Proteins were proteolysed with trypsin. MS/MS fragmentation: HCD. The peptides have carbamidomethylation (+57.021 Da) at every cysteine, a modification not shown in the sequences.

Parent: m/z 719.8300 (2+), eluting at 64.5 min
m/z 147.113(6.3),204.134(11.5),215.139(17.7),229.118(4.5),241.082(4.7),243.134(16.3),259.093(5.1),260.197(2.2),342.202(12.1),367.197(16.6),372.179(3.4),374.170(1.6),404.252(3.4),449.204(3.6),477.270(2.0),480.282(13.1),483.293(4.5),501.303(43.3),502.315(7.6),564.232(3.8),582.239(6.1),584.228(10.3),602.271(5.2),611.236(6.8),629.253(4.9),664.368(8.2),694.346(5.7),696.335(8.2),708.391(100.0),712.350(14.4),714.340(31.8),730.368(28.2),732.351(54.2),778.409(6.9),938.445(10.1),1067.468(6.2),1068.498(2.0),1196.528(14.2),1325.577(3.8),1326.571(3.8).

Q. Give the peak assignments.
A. y1 at 147.11, a2 at 215.14, b2 at 243.13, y2 at 260.20, b3 at 372.18, y4 at 404.25, y5-H2O at 483.29, y5 at 501.30, y6 at 664.37, y7 at 778.41, y8 at 938.45, y10 at 1196.53, y11 at 1325.58, y11 iso1 at 1326.57

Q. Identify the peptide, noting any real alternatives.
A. {"IEEECNYPGSIK": "99%"}

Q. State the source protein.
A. Ribonuclease Y 2 (rny2, Q6ML54, Bdellovibrio bacteriovorus), residues 498 to 509.